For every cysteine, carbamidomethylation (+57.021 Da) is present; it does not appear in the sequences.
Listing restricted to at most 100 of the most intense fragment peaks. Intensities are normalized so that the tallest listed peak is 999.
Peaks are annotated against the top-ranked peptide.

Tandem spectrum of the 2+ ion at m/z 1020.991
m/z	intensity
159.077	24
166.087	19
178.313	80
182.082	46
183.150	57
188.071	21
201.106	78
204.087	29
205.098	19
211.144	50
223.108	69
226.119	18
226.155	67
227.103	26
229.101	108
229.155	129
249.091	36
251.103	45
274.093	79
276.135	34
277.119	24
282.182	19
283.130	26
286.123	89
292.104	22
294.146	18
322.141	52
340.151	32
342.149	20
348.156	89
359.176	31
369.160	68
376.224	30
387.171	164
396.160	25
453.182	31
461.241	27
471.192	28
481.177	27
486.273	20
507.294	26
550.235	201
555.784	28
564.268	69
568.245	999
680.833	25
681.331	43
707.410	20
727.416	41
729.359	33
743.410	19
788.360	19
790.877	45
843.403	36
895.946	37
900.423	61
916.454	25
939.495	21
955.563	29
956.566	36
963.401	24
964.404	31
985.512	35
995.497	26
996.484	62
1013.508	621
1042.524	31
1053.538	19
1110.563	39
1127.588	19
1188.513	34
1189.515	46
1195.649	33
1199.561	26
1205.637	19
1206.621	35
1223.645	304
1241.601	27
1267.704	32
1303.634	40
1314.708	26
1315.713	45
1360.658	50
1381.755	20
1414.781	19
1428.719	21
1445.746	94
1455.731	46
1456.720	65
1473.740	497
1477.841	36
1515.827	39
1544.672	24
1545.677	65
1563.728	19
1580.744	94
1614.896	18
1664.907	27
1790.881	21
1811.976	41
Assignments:
- 182.082: y1
- 283.130: y2
- 340.151: y3
- 471.192: y4
- 568.245: y5
- 681.331: y6
- 1580.744: y15
- 790.877: y15^2
- 1790.881: y17
- 895.946: y17^2
- 251.103: b2
- 348.156: b3
- 461.241: b4
- 743.410: b7
- 1042.524: b10
- 1303.634: b12
- 1360.658: b13
- 680.833: b13^2
- 1473.740: b14
- 322.141: y3-H2O
- 453.182: y4-H2O
- 550.235: y5-H2O
- 1563.728: y15-NH3
- 1455.731: b14-H2O
- 1456.720: b14-NH3
- 223.108: a2
- 1445.746: a14
- 159.077: GT internal
- 183.150: PL-CO internal
- 201.106: PM-CO internal
- 211.144: PL internal
- 226.155: PK internal
- 229.101: PM internal
- 286.123: PMG internal
- 387.171: PMGT internal
Best hit: SYPLPKGPSDFNGLPMGTY, very strong
PTMs: none | Molecular formula: C94H137N21O28S | Calculated monoisotopic mass: 2039.9663 Da | Intensity explained: 53% | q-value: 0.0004 | Protein match: IST1 homolog (IST1, P53990) | Species: Homo sapiens | Order not fixed by the main ion series: S1-Y2, P5-G7, P8-D10, F11-N12

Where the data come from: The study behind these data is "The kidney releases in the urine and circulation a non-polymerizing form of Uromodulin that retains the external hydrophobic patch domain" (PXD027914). The sample analysed here came from Homo sapiens. The sample: method: Orbitrap Fusion Lumos, chymotrypsin digest, EThcD. Protease used: chymotrypsin. The technique used to fragment the peptides was HCD.